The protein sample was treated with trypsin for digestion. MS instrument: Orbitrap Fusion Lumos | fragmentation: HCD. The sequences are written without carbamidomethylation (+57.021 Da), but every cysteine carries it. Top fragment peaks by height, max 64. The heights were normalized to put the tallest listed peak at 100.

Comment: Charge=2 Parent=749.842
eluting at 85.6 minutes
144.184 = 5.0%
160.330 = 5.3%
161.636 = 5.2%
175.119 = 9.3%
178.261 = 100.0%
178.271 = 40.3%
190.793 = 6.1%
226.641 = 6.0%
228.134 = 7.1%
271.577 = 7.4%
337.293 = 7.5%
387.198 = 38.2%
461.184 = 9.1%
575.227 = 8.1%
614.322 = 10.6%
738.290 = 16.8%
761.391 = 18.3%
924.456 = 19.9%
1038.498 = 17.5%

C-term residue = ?
R (arginine).

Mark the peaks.
y1 +R at 175.119, y3 +PD at 387.198, y5 +QV at 614.322, y6 +F at 761.391, y7 +Y at 924.456, y8 +N at 1038.498, b4 at 461.184, b5 +N at 575.227, b6 +Y at 738.290, QV internal at 228.134

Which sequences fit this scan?
1) (pyro)-QAMFNYFQVPDR [99%]

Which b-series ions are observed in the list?
b4, b5 and b6.

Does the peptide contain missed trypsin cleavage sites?
None present.